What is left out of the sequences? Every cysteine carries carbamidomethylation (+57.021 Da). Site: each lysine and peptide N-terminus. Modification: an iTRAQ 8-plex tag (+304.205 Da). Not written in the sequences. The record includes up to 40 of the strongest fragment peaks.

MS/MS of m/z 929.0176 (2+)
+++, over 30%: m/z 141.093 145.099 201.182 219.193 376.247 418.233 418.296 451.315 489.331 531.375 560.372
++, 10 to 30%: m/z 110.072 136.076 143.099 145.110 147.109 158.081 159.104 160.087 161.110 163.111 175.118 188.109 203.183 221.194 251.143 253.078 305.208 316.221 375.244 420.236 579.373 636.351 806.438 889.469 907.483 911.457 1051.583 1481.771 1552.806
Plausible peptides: {"ALAMDTIEEGAK": 0.99}
Molecular formula: C66[13C]14H137N19[15N]2O26S; Mass error: +1.7 ppm; Explained intensity: 35%; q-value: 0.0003; Protein match: Conserved oligomeric Golgi complex subunit 4 (C7M84_019110, A0A423SFS7); Location: 415-426; Species: Penaeus vannamei; Precursor neutral mass: 1856.021 Da; Order not fixed by the main ion series: M4-D5, I7-E9, G10-A11
Marked peaks: 451.315 is y1 | 579.373 is y3 | 1051.583 is y7 | 1481.771 is y11 | 376.247 is b1 | 489.331 is b2 | 560.372 is b3 | 806.438 is b5 | 907.483 is b6 | 889.469 is b6-H2O | 305.208 is tag ion

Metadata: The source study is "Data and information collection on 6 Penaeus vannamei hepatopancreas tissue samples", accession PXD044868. The biological material was derived from Penaeus vannamei. Sample details: material: hepatopancreas; treatment: white spot syndrome virus infection; time: 12 h post infection. The proteins had been digested by trypsin. Acquired on Q Exactive HF.